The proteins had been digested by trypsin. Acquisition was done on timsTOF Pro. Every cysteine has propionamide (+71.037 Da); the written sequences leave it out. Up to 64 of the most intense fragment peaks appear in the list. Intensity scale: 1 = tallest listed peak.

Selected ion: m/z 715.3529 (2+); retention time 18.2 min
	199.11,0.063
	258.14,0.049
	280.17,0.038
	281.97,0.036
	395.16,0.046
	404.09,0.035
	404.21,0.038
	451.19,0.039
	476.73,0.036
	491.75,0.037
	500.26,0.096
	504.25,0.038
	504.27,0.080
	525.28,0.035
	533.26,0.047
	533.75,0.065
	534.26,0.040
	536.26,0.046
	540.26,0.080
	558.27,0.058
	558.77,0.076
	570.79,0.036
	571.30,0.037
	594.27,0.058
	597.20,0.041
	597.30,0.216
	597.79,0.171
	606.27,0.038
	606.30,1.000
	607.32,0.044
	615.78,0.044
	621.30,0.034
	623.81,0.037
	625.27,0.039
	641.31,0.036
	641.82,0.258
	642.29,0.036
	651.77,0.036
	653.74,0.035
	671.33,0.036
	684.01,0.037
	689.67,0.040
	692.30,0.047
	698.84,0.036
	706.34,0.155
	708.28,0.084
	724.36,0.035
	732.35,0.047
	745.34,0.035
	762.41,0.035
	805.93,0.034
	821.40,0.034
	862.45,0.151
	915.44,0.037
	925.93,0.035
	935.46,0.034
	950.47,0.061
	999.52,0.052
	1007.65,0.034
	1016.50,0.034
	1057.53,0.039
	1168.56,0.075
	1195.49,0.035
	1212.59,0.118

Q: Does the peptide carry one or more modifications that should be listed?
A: Yes. Modification(s): deamidation on N4.

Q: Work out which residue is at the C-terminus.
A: Lysine, symbol K.

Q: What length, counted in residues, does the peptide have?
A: The peptide has 12 residues.

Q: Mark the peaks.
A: 504.27 = y(4); 862.45 = y(7) +TKE; 999.52 = y(8) +H; 500.26 = y(8)^2+; 606.30 = y(10)^2+ +PN[Deamidated]; 641.82 = y(11)^2+ +A; 1168.56 = b(10); 642.29 = b(11)^2+ +D; 491.75 = y(8)-17^2+; 597.30 = y(10)-18^2+; 597.79 = y(10)-17^2+; 706.34 = p-18^2+; 258.14 = internal KE; 451.19 = internal PN[Deamidated]HT

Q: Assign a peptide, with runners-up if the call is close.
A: FAPN[Deamidated]HTKELEDK, probability 98%